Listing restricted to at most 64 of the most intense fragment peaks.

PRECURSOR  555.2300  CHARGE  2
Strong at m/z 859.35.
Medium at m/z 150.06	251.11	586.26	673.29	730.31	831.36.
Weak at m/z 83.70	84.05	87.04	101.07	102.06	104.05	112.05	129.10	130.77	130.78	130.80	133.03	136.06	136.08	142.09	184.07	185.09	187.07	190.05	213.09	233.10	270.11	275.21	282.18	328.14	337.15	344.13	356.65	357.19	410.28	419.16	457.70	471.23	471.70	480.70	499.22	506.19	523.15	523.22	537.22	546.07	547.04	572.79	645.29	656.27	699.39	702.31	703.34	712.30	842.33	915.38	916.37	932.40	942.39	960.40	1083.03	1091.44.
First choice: REANDSGETM
Estimated confidence: 0.99
Modifications: none; Formula: C41H68N14O20S; Theoretical neutral mass: 1108.4455 Da; Backbone bonds with an ion: 7 of 9; Protein: V-set and immunoglobulin domain-containing protein 4 (VSIG4, Q9Y279); Taxon: Homo sapiens; Neutral mass: 1108.445 Da; Order taken from the database: R1-A3
Labelled peaks:
ion	m/z
immonium E-H2O	84.05
immonium E	102.06
immonium M	104.05
y1	150.06
internal-GE	187.07
y2-H2O	233.10
y2	251.11
b6-H2O++	328.14
b6++	337.15
b7-H2O++	356.65
b3	357.19
y4-H2O	419.16
b4	471.23
b9-H2O++	471.70
b9++	480.70
y5-H2O	506.19
b5	586.26
a6	645.29
b6-NH3	656.27
b6	673.29
a7	702.31
b7-H2O	712.30
b7	730.31
a8	831.36
b8-NH3	842.33
b8	859.35
a9	932.40
b9-H2O	942.39
b9	960.40

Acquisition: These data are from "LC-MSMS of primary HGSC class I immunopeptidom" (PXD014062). In terms of species, the sample is from Homo sapiens. The sample: material: ovarian tumor tissue; clinical group: high-grade serous ovarian carcinoma; extract: MHC class I immunoprecipitated peptides (W6/32). These are peptides measured without any protease digest. Measurements were performed with Q Exactive HF as the instrument.